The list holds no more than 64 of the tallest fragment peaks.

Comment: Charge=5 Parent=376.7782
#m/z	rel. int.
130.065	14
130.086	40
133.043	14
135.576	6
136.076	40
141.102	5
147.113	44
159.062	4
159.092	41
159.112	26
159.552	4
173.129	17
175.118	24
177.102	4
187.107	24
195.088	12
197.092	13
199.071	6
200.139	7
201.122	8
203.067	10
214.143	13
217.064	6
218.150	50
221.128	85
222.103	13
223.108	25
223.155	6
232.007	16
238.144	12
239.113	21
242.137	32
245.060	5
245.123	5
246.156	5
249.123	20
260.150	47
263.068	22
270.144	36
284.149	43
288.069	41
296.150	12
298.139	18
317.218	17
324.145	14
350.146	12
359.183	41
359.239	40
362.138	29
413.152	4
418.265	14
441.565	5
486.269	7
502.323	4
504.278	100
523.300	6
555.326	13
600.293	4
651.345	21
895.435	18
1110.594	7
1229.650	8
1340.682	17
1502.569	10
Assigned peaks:
130.086,y1-NH3
133.043,C(cam) immonium
147.113,y1
159.092,W immonium
159.112,y3^2
199.071,b2-CH4SO
200.139,y2-H2O
201.122,y2-NH3
218.150,y2
245.060,b2-H2O
263.068,b2
298.139,b3-CH4SO
317.218,y3
362.138,b3
418.265,y4
555.326,y5
1110.594,y9-H2O
1229.650,y10
1340.682,y11-H2O
Sequence: M[+15.9949]DVC[+57.0215]ETHLHWHTVAK
Estimated probability: 99%
Mods: oxidation on M1 and carbamidomethylation on C4; Error: +2.2 ppm; Share of listed intensity explained: 30%; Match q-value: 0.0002; From protein: Amyloid-beta precursor protein (APP, P05067); Residues the ladder does not order: M1-D2, C4-E5, T6-W10

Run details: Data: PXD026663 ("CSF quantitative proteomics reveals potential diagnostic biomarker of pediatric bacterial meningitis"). Sample from Homo sapiens. Sample conditions: material: cerebrospinal fluid. Proteolysis was carried out with trypsin. Mass spectrometer used: Q Exactive. Fragment peaks have been charge-reduced to 1+ wherever their charge could be determined.